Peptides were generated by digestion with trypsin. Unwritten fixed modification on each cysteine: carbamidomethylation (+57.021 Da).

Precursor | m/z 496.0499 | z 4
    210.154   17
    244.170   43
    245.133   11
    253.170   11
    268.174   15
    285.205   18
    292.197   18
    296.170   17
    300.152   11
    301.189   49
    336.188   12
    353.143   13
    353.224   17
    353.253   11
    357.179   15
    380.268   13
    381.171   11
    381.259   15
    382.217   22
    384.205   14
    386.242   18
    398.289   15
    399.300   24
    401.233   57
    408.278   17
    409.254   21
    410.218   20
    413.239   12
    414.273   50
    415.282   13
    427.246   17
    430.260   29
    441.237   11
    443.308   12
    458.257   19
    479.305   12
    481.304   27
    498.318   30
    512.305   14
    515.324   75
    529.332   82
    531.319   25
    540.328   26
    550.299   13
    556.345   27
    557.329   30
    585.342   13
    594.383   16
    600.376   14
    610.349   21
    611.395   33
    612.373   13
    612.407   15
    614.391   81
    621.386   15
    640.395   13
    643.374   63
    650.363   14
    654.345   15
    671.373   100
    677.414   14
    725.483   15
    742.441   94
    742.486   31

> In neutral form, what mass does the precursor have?
In daltons, 1980.170, from (m/z − 1.00728) × 4.

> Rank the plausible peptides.
MLRGVNVLADAVKVTLGPK, probability 99%

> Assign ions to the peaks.
244.170  y(2)
245.133  b(2)
301.189  y(3)
336.188  b(6) 2+
357.179  internal ADAV
384.205  b(3)-NH3
401.233  b(3)
414.273  y(4)
427.246  internal RGVN
430.260  a(4)
458.257  b(4)
515.324  y(5)
529.332  a(5)
557.329  b(5)
614.391  y(6)
643.374  a(6)
654.345  b(6)-NH3
671.373  b(6)
742.486  y(7)

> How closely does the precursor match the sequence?
That is an error of +7.6 ppm, since the calculated m/z is 496.0461.

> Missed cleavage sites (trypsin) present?
2, on the C-terminal side of R3 and K13.

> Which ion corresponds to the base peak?
m/z 671.373 is labelled b(6), which refers to the first 6 residues (MLRGVN), charge 1+.